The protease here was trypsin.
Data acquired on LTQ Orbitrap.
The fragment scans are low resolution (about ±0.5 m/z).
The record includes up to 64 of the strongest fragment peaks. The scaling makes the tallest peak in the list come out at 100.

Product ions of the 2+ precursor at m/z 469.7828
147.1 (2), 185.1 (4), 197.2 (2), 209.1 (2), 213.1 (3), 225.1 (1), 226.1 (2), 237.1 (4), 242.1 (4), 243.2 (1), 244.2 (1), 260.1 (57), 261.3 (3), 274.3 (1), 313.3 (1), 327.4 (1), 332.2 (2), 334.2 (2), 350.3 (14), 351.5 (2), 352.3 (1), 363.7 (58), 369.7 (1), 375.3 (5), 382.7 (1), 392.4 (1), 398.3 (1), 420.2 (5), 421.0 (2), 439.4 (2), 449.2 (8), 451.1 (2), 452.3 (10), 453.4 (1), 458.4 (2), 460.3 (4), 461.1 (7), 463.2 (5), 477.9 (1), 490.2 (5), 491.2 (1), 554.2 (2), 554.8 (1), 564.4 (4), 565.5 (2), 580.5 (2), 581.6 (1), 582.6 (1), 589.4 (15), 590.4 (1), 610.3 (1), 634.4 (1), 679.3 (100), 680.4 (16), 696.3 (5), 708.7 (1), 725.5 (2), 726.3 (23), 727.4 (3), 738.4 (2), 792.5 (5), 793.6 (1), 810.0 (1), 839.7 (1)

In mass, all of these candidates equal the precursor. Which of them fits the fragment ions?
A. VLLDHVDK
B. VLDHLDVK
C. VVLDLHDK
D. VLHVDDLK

(D)
b and y ions matched: 7 for A, 7 for B, 4 for C and 16 for D.

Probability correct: 99%
Matched peaks: 260.1 (y2); 375.3 (y3); 490.2 (y4); 589.4 (y5); 726.3 (y6); 363.7 (y6 2+); 420.2 (y7 2+); 213.1 (b2); 350.3 (b3); 449.2 (b4); 564.4 (b5); 679.3 (b6); 792.5 (b7); 242.1 (y2-H2O); 185.1 (a2); 351.5 (b3 13C); 491.2 (y4 13C); 565.5 (b5 13C); 590.4 (y5 13C); 680.4 (b6 13C); 727.4 (y6 13C); 793.6 (b7 13C)